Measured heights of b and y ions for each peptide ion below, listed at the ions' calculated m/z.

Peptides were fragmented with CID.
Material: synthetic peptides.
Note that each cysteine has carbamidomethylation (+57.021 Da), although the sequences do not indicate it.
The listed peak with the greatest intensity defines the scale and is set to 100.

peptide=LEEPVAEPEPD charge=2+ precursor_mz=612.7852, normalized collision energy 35
1) m=639.3348 h=100 [b6]
2) m=586.2355 h=76 [y5]
3) m=768.3774 h=31 [b7]
4) m=457.1929 h=29 [y4]
5) m=568.2977 h=27 [b5]
6) m=994.4728 h=15 [b9]
7) m=657.2726 h=12 [y6]
8) m=231.0975 h=10 [y2]
9) m=853.3938 h=8 [y8]
10) m=372.1765 h=4 [b3]
11) m=243.1339 h=2 [b2]

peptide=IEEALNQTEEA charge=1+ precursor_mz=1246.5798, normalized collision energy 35
1) m=1157.5321 h=100 [b10]
2) m=1028.4895 h=51 [b9]
3) m=798.3992 h=26 [b7]
4) m=899.4469 h=24 [b8]
5) m=691.2893 h=18 [y6]
6) m=1004.4531 h=17 [y9]
7) m=875.4105 h=10 [y8]
8) m=670.3406 h=7 [b6]
9) m=804.3734 h=6 [y7]
10) m=556.2977 h=5 [b5]
11) m=577.2464 h=4 [y5]
12) m=443.2137 h=2 [b4]
13) m=1133.4957 h=2 [y10]

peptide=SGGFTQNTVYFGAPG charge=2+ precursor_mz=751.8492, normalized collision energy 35
1) m=1330.6062 h=100 [b13]
2) m=892.4159 h=36 [b9]
3) m=611.2824 h=35 [y6]
4) m=1055.4792 h=17 [b10]
5) m=1202.5476 h=13 [b11]
6) m=448.2191 h=12 [y5]
7) m=710.3508 h=10 [y7]
8) m=578.2569 h=7 [b6]
9) m=925.4414 h=7 [y9]
10) m=793.3475 h=6 [b8]
11) m=301.1506 h=4 [y4]
12) m=811.3985 h=4 [y8]
13) m=450.1983 h=3 [b5]
14) m=692.2998 h=3 [b7]
15) m=1154.5476 h=3 [y11]
16) m=1259.5691 h=3 [b12]
17) m=244.1292 h=2 [y3]
18) m=1053.5000 h=2 [y10]

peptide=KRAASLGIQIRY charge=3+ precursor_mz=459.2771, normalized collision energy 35
1) m=579.3250 h=100 [y4]
2) m=399.2532 h=68 [b8++]
3) m=451.2664 h=44 [y3]
4) m=597.8751 h=30 [b11++]
5) m=684.4152 h=22 [b7]
6) m=749.4304 h=22 [y6]
7) m=627.3937 h=19 [b6]
8) m=346.7081 h=15 [y5++]
9) m=314.2005 h=13 [b6++]
10) m=338.1823 h=13 [y2]
11) m=342.7112 h=10 [b7++]
12) m=692.4090 h=10 [y5]
13) m=290.1661 h=9 [y4++]
14) m=182.0812 h=8 [y1]
15) m=431.7609 h=8 [y7++]
16) m=519.8246 h=8 [b10++]
17) m=797.4992 h=8 [b8]
18) m=427.2776 h=7 [b4]
19) m=143.1053 h=4 [b2++]
20) m=375.2189 h=4 [y6++]
21) m=514.3096 h=4 [b5]
22) m=624.3646 h=3 [y11++]
23) m=285.2033 h=2 [b2]
24) m=356.2405 h=2 [b3]
25) m=510.7955 h=1 [y9++]
26) m=546.3140 h=1 [y10++]

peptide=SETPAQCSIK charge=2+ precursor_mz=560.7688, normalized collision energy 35
1) m=803.4080 h=100 [y7]
2) m=452.7315 h=95 [y8++]
3) m=904.4557 h=38 [y8]
4) m=318.1296 h=29 [b3]
5) m=402.2076 h=29 [y7++]
6) m=217.0819 h=24 [b2]
7) m=507.2596 h=7 [y4]
8) m=635.3181 h=5 [y5]
9) m=706.3552 h=5 [y6]
10) m=974.4247 h=4 [b9]
11) m=347.2289 h=2 [y3]
12) m=614.2780 h=2 [b6]

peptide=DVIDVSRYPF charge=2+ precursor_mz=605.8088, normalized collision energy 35
1) m=948.4785 h=100 [b8]
2) m=263.1390 h=49 [y2]
3) m=498.7611 h=40 [y8++]
4) m=669.3355 h=40 [y5]
5) m=785.4152 h=29 [b7]
6) m=883.4308 h=25 [y7]
7) m=542.2820 h=23 [b5]
8) m=426.2024 h=21 [y3]
9) m=523.2693 h=12 [b9++]
10) m=582.3035 h=12 [y4]
11) m=768.4039 h=11 [y6]
12) m=996.5149 h=10 [y8]
13) m=443.2137 h=9 [b4]
14) m=215.1026 h=6 [b2]
15) m=328.1867 h=6 [b3]
16) m=629.3141 h=5 [b6]
17) m=474.7429 h=4 [b8++]
18) m=548.2953 h=2 [y9++]

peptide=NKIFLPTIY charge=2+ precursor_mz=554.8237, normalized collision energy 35
1) m=616.3817 h=100 [b5]
2) m=493.2657 h=98 [y4]
3) m=503.2976 h=50 [b4]
4) m=606.3497 h=41 [y5]
5) m=927.5662 h=40 [b8]
6) m=814.4822 h=20 [b7]
7) m=464.2867 h=19 [b8++]
8) m=182.0812 h=12 [y1]
9) m=866.5022 h=12 [y7]
10) m=295.1652 h=9 [y2]
11) m=356.2292 h=6 [b3]
12) m=753.4182 h=6 [y6]
13) m=243.1452 h=5 [b2]
14) m=407.7447 h=5 [b7++]
15) m=713.4344 h=3 [b6]
16) m=357.2209 h=1 [b6++]